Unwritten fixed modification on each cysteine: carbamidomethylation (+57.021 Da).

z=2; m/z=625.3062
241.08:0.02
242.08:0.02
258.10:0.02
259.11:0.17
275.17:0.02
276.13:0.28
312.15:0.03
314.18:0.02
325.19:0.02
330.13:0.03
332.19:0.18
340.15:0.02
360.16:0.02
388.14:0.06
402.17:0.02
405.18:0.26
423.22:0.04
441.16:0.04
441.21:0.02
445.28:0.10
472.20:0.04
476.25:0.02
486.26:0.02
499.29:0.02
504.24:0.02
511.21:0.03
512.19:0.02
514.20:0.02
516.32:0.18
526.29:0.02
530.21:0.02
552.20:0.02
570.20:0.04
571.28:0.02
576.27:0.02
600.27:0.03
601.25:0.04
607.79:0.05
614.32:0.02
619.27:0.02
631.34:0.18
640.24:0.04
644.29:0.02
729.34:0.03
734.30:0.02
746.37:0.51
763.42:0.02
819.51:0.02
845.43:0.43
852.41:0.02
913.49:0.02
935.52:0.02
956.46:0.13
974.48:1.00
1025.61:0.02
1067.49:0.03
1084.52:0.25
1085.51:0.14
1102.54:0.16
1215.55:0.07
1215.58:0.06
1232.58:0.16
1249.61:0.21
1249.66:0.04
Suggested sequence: FQEVDDALGQK (0.99)
Molecular formula: C54H84N14O20
Calculated mass: 1248.5986 Da
Precursor mass error: -0.6 ppm
Share of listed intensity explained: 81%
Backbone bonds with an ion: 9 of 10
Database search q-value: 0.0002
Protein: Malonyl CoA-acyl carrier protein transacylase (CCNA_01746, A0A0H3C853)
Organism: Caulobacter vibrioides
Precursor neutral mass: 1248.598 Da
Cleavage: one end was not made by the enzyme
Order taken from the database: Q10-K11
Peak annotations:
y9: 974.48
y7: 746.37
y8: 845.43
b2: 276.13
b3: 405.18
y10-H2O: 1084.52
precursor: 1249.61
y6: 631.34
y5: 516.32
y3: 332.19
b2-NH3: 259.11
y10: 1102.54
b10-H2O: 1085.51
y9-H2O: 956.46
y4: 445.28
b3-NH3: 388.14
internal QEVD: 472.20
b5-H2O: 601.25
y8++: 423.22
y7-NH3: 729.34
internal VDD: 330.13
y3-H2O: 314.18
y5-NH3: 499.29
a4: 476.25
b5: 619.27
b6: 734.30
y6-NH3: 614.32
y2: 275.17
b4: 504.24

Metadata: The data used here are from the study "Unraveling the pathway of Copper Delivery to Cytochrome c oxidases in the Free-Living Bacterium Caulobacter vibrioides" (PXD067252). Derived from Caulobacter vibrioides NA1000. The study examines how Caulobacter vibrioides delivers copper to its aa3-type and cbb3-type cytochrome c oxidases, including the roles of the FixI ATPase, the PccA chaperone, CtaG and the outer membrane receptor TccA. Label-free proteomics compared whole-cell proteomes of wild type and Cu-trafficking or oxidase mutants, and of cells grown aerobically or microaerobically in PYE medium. Sample conditions: strain: NA1000; material: whole cells. Protein cleavage by trypsin. Note that the instrument was timsTOF Pro.